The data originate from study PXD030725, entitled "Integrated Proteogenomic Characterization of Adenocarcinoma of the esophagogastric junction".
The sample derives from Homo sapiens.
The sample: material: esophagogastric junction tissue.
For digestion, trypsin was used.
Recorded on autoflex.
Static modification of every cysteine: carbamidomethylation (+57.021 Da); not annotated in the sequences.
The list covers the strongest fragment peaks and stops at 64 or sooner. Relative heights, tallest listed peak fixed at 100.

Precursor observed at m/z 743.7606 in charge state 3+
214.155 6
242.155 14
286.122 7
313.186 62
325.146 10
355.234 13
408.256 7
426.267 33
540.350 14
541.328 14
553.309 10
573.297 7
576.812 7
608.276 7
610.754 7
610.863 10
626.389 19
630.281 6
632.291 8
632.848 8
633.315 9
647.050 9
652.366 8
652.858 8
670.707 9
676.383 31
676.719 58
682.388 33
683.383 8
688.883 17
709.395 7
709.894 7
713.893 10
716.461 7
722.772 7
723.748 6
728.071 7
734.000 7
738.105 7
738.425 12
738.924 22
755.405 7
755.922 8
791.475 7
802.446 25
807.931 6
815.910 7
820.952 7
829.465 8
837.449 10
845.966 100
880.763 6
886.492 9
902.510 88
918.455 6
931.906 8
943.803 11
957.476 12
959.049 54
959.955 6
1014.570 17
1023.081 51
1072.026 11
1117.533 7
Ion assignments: y6 at 716.461; y12(2+) at 738.425; y13(2+) +Q at 802.446; y14(2+) +S at 845.966; y15(2+) +L at 902.510; y16(2+) +L at 959.049; y17(2+) +Q at 1023.081; y17(3+) at 682.388; b3 +AIQ at 313.186; b4 +L at 426.267; b6 +LS at 626.389; b12(2+) at 688.883; b14(2+) +HT at 807.931; y14-NH3(2+) at 837.449; y17-NH3(2+) at 1014.570; b4-H2O at 408.256; int IQL at 355.234; y12(2+) iso1 at 738.924
Leading candidate: AIQLLSQVLLHCHTLLLEK
Chance of being right: 99%
Alternatives: none
Elemental formula: C101H173N27O27S; Monoisotopic mass: 2228.2715 Da; Precursor mass error: -5.2 ppm; Intensity explained: 56%; Neutral mass: 2228.260 Da; Residues whose order the peaks leave open: A1-I2, V8-C12, L15-K19